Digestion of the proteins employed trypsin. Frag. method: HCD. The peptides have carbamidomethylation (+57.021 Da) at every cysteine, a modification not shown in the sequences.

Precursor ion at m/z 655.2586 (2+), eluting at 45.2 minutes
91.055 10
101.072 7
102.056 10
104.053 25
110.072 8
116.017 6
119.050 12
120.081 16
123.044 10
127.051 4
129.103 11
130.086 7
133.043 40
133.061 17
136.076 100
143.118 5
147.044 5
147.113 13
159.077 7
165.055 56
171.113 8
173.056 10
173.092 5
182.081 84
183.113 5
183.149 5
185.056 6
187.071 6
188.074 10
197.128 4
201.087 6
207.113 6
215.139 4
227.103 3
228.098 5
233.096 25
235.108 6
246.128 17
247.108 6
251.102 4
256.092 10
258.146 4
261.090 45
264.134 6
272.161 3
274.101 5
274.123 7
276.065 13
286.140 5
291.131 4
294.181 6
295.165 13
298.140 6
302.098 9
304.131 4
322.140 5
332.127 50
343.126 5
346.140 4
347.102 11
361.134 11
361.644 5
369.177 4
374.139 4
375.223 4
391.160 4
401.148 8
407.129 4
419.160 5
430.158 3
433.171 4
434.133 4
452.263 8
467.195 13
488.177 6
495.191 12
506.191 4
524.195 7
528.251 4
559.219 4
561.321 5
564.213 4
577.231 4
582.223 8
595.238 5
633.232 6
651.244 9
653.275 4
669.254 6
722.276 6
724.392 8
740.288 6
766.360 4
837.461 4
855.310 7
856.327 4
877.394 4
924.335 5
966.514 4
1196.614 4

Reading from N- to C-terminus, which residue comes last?
Tyrosine, i.e. Y.

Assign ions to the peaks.
102.056 = imm(E); 104.053 = imm(M); 133.043 = imm(C(cam)); 136.076 = imm(Y); 182.081 = y1; 233.096 = a2; 256.092 = SAD-H2O internal; 261.090 = b2; 274.101 = SAD internal; 295.165 = y2; 304.131 = a3; 322.140 = AYS internal; 332.127 = b3; 347.102 = ADC internal; 361.134 = SSAD internal; 434.133 = SADC internal; 467.195 = a4; 495.191 = b4; 564.213 = b5-H2O; 582.223 = b5; 651.244 = b6-H2O; 669.254 = b6; 722.276 = b7-H2O; 740.288 = b7

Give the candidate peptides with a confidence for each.
MEAYSSADCLY (near certain, 99%)

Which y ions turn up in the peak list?
y1 and y2.

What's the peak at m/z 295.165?
m/z 295.165: y2, the last 2 residues (LY), charge 1+.

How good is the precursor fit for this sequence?
The calculated m/z equals 655.2574; accordingly, the error equals +1.8 ppm.

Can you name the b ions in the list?
b2, b3, b4, b5, b6 and b7.